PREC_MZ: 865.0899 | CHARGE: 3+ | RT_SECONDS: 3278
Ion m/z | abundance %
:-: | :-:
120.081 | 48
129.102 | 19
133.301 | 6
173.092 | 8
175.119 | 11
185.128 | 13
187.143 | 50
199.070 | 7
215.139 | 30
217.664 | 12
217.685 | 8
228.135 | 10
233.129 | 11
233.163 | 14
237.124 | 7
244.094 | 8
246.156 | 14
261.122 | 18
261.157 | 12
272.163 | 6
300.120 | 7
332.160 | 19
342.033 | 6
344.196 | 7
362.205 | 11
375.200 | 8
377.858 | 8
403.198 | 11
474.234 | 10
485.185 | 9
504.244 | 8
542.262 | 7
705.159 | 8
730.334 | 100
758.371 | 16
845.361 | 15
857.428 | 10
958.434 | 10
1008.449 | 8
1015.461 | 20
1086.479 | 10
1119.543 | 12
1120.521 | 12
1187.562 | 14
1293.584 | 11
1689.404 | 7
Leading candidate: LASQRSDVFDSSLTAGLDPEEEAR
Match confidence: probable, 90%
Modified residues: none; Theoretical neutral mass: 2592.2304 Da; Precursor error: +6.7 ppm; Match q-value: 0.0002; Measured neutral mass: 2592.248 Da; Residues whose order the peaks leave open: L1-A2, Q4-D7, V8-D10, T14-A15, P19-E20
Assignments:
* 175.119 = y1+
* 246.156 = y2+
* 375.200 = y3+
* 504.244 = y4+
* 730.334 = y6+
* 845.361 = y7+
* 958.434 = y8+
* 1015.461 = y9+
* 1187.562 = y11+
* 185.128 = b2+
* 272.163 = b3+
* 758.371 = b7+
* 1119.543 = b10+
* 1293.584 = b12+
* 173.092 = internal TA
* 187.143 = internal LT-CO
* 215.139 = internal LT
* 485.185 = internal PEEE
* 120.081 = imm(F)

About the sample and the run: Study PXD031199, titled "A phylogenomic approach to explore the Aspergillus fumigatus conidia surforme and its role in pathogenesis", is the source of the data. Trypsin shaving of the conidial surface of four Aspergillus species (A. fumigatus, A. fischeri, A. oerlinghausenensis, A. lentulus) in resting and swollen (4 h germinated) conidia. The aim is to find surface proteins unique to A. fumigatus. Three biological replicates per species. Conditions of this sample: material: conidial surface peptides (trypsin shaving); medium: potato dextrose agar. Peptides were produced with trypsin as the protease. Instrument = Q Exactive HF.